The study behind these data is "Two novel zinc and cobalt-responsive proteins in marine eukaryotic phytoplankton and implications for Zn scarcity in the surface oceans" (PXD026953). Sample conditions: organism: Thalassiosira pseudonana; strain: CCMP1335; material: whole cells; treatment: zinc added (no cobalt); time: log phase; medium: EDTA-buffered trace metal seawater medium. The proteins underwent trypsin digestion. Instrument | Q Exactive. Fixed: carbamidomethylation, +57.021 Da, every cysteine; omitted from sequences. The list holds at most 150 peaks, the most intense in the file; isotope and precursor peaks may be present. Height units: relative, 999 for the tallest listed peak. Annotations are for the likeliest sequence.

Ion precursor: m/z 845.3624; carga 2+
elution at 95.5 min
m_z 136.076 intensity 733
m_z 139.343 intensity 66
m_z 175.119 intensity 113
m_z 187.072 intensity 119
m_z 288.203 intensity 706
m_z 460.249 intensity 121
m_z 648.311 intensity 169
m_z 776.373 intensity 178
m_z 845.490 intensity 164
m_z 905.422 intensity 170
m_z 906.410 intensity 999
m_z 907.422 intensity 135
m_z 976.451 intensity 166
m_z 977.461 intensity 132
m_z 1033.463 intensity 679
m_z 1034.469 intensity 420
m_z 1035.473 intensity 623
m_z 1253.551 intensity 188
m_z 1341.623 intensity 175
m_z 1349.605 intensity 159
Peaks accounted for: 175.12: y1 +R; 288.20: y2 +L; 460.25: y4 +GD; 648.31: y6 +GM; 776.37: y7 +Q; 905.42: y8 +E; 976.45: y9 +A; 1033.46: y10 +G; 1253.55: y12 +GY; 187.07: b2 +EG; 136.08: immonium Y; 977.46: y9 isotope; 1034.47: y10 isotope
Peptide matches:
1) EGYSGYGAEQGMGDLR 0.99
Chemical formula: C70H104N20O27S
Calculated monoisotopic mass: 1688.7100 Da
Mass error: +0.1 ppm
Share of listed intensity explained: 63%
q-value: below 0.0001
Measured neutral mass: 1688.710 Da
Residues whose order the peaks leave open: E1-G2, Y3-S4, G5-Y6, G11-M12, G13-D14